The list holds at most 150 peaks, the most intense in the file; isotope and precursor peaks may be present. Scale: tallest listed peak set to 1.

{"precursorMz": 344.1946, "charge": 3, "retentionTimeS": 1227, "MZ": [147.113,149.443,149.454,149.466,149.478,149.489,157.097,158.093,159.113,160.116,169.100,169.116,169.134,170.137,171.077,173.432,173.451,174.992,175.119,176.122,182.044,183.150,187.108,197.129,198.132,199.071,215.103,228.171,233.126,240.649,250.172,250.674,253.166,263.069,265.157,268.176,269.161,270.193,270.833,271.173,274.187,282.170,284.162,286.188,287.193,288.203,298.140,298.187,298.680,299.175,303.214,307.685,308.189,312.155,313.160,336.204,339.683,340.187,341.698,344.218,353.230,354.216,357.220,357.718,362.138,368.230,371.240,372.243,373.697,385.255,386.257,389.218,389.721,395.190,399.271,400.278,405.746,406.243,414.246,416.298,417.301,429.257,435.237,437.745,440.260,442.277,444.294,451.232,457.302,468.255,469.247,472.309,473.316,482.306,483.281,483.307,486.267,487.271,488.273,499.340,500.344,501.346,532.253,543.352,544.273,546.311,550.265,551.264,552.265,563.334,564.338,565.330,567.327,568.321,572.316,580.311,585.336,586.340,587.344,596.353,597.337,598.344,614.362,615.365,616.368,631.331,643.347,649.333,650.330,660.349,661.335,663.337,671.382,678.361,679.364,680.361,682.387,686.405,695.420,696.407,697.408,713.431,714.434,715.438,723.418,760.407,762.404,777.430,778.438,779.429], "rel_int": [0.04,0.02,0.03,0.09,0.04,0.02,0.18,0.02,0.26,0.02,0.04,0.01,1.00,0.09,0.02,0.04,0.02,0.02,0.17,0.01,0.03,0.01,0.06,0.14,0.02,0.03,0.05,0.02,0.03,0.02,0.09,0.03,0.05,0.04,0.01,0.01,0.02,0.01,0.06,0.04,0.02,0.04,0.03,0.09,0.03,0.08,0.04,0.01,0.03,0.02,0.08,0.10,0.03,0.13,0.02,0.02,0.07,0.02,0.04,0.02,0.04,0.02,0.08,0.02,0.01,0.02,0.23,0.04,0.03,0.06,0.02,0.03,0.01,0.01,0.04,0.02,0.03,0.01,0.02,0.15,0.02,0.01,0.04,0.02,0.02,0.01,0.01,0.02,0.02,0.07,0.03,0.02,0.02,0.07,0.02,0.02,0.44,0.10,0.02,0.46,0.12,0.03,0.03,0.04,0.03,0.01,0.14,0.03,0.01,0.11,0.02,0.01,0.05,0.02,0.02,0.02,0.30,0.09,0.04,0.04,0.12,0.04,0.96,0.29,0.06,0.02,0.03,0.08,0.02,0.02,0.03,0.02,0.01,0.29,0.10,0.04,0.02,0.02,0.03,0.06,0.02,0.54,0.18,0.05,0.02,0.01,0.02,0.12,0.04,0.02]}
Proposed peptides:
#1 GVPVDM[+15.9949]LRK [high, 99%]
Molecular formula: C44H79N13O13S
Error: -2.1 ppm
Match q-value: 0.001
From protein: Fructose-1,6-bisphosphate aldolase (fba, Q188J1)
Residues the ladder does not order: G1-V2
Interpreted peaks: 147.113 = y1 | 157.097 = b2 | 250.172 = y4-CH4SO²⁺ | 250.674 = y4-CH4SO²⁺ isotope | 282.170 = y4²⁺ | 286.188 = y2-NH3 | 287.193 = y2-NH3 isotope | 303.214 = y2 | 307.685 = y5-CH4SO²⁺ | 308.189 = y5-CH4SO²⁺ isotope | 339.683 = y5²⁺ | 340.187 = y5²⁺ isotope | 357.220 = y6-CH4SO²⁺ | 357.718 = y6-CH4SO²⁺ isotope | 389.218 = y6²⁺ | 389.721 = y6²⁺ isotope | 399.271 = y3-NH3 | 400.278 = y3-NH3 isotope | 405.746 = y7-CH4SO²⁺ | 416.298 = y3 | 417.301 = y3 isotope | 437.745 = y7²⁺ | 546.311 = y4-NH3 | 563.334 = y4 | 564.338 = y4 isotope | 614.362 = y5-CH4SO | 615.365 = y5-CH4SO isotope | 616.368 = y5-CH4SO 2nd isotope | 660.349 = y5-H2O | 661.335 = y5-NH3 | 678.361 = y5 | 679.364 = y5 isotope | 713.431 = y6-CH4SO | 714.434 = y6-CH4SO isotope | 715.438 = y6-CH4SO 2nd isotope | 760.407 = y6-NH3 | 777.430 = y6 | 778.438 = y6 isotope

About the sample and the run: organism=Clostridioides difficile 630. The sample: strain: 630; material: cell lysate; extract: RNA-bait pull-down eluate (streptavidin beads). Proteins were digested with trypsin. Instrument used: Orbitrap Fusion. Fragmentation used: HCD.